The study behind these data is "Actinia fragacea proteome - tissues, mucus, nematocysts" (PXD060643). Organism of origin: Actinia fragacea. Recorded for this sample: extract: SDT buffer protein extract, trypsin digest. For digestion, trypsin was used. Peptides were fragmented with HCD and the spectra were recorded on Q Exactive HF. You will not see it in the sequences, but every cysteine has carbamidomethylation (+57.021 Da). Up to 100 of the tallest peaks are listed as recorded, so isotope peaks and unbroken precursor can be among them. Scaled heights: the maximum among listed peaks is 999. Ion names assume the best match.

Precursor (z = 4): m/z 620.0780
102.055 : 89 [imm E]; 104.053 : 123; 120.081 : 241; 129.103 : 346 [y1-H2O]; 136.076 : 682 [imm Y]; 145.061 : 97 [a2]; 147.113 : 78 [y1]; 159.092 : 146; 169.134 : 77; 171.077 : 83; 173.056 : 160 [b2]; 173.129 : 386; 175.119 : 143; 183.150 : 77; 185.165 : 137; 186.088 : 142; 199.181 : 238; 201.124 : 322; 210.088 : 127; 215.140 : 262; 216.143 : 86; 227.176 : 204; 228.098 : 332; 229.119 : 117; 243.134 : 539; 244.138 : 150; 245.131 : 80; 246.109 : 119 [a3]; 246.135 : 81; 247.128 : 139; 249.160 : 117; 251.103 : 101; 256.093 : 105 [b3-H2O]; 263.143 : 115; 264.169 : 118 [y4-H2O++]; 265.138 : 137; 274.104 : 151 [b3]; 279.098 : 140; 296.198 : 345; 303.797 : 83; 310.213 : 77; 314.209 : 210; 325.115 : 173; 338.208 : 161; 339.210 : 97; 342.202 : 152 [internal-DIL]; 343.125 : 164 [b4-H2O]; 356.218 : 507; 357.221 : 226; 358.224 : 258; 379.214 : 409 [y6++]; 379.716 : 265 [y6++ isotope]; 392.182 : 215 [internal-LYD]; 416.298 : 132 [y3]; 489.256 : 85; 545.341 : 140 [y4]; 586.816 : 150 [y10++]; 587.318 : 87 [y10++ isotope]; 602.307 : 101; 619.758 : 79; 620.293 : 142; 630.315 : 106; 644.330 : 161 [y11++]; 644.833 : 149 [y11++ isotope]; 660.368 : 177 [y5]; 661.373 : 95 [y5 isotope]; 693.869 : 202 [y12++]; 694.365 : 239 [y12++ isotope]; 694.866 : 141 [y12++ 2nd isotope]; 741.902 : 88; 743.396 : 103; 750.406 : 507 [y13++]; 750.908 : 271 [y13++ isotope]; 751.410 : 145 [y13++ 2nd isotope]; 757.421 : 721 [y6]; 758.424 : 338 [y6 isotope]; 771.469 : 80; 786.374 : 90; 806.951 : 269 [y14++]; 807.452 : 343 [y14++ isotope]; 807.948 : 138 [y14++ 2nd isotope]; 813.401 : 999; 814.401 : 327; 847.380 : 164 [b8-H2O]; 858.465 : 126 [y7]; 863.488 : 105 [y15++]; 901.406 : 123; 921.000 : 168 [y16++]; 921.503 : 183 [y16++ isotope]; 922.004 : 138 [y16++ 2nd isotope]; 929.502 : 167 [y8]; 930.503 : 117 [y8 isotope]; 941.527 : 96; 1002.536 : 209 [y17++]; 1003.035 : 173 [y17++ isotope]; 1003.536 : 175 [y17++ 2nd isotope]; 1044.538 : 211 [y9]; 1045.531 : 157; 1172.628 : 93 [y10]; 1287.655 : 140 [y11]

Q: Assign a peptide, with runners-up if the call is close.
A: DGTSLYDILLVDKDATPDEIRK [0.99]

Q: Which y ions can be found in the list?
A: y1, y3, y4, y5, y6, y7, y8, y9, y10, y11, y12, y13, y14, y15, y16 and y17.

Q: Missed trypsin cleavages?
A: 2 missed: after K13 and R21.

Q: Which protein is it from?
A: DnaJ homolog subfamily C member 5-like isoform X1 (LOC116299053, A0A6P8I8F0, Actinia tenebrosa), residues 23 to 44.